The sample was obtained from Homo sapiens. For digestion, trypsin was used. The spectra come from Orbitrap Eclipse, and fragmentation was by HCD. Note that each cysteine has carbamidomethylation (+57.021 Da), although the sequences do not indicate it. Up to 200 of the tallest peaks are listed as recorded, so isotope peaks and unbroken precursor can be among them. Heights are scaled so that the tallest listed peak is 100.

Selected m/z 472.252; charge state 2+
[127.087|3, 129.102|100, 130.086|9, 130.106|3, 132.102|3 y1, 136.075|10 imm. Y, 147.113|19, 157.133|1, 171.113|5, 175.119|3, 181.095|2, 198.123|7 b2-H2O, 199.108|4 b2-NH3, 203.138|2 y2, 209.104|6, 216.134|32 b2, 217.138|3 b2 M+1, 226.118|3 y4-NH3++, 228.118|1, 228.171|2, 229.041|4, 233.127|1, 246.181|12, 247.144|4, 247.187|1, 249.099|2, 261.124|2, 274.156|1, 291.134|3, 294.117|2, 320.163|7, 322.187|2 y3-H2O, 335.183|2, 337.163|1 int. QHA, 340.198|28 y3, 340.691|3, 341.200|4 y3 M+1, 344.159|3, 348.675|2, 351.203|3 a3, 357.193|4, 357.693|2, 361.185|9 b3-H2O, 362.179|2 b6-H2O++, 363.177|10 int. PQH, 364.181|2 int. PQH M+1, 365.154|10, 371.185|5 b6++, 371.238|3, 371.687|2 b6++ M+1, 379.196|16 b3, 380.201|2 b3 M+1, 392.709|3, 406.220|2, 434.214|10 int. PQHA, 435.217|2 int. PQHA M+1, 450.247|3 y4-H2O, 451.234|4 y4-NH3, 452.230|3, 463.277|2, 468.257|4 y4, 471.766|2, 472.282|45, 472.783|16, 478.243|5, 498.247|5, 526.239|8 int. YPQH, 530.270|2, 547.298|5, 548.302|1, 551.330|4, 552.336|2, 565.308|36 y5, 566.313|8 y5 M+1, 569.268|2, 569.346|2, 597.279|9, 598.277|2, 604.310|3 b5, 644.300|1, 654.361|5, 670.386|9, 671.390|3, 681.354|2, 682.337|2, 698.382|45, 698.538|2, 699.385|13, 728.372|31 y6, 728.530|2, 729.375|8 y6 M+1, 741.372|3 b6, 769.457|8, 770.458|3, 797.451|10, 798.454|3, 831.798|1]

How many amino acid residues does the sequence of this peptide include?
It contains 8 residues.

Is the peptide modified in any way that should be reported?
Negative.

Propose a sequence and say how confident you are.
SKYPQHAL
Confidence: 99%

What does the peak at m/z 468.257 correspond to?
The ion at m/z 468.257 is y4, corresponding to the last 4 residues (QHAL), charge 1+.

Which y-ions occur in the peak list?
y1, y2, y3, y4, y5 and y6.

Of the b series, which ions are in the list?
b2, b3, b5 and b6.